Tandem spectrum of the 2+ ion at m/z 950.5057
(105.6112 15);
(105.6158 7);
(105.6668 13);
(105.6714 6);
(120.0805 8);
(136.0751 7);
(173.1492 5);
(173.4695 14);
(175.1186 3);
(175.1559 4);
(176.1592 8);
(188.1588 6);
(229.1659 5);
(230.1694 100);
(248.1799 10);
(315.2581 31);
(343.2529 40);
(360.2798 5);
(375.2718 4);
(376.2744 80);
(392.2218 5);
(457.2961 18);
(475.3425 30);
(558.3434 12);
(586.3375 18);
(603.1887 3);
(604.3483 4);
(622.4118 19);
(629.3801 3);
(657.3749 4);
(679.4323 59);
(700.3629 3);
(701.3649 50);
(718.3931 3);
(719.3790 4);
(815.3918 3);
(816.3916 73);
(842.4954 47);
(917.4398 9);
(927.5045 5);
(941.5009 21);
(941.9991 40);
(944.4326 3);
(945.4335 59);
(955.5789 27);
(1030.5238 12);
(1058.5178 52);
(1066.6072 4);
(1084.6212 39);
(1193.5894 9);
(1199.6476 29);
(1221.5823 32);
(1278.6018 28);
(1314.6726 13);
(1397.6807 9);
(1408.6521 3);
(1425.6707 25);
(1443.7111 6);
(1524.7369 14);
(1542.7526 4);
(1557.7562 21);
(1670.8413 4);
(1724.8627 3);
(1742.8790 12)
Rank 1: (+229.16)-INEDDELYGFVK(+229.16)
P(correct): 99%
Other possibilities: none close
PTMs: a TMT 6/10/11-plex tag on the N-terminus and a TMT 6/10/11-plex tag on K12 | Monoisotopic mass: 1899.0031 Da | Mass error: -3.3 ppm | Cleavages seen: 11 of 11 | Organism: Chaetomium thermophilum | Observed mass: 1898.997 Da
Ion assignments: {"120.0805": "imm. F", "136.0751": "imm. Y", "230.1694": "cleaved tag", "315.2581": "a1", "343.2529": "b1", "376.2744": "y1", "457.2961": "b2", "475.3425": "y2", "558.3434": "a3", "586.3375": "b3", "622.4118": "y3", "679.4323": "y4", "701.3649": "b4", "816.3916": "b5", "842.4954": "y5", "917.4398": "a6", "941.5009": "parent-H2O(2+)", "941.9991": "parent-NH3(2+)", "945.4335": "b6", "955.5789": "y6", "1030.5238": "a7", "1058.5178": "b7", "1066.6072": "y7-H2O", "1084.6212": "y7", "1193.5894": "a8", "1199.6476": "y8", "1221.5823": "b8", "1278.6018": "b9", "1314.6726": "y9", "1397.6807": "a10", "1408.6521": "b10-NH3", "1425.6707": "b10", "1443.7111": "y10", "1524.7369": "b11", "1557.7562": "y11"}

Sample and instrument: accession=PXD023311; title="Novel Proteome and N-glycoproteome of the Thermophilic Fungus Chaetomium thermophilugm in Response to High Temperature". The specimen is from Thermochaetoides thermophila. The sample: strain: CGMCC 3.17990; material: mycelium; medium: CCM medium; time: 3 days growth; temperature: 30, 50 and 55 °C mixed in one TMT set; fraction: 8. Enzyme: trypsin. Instrument = Q Exactive Plus; fragmentation = HCD.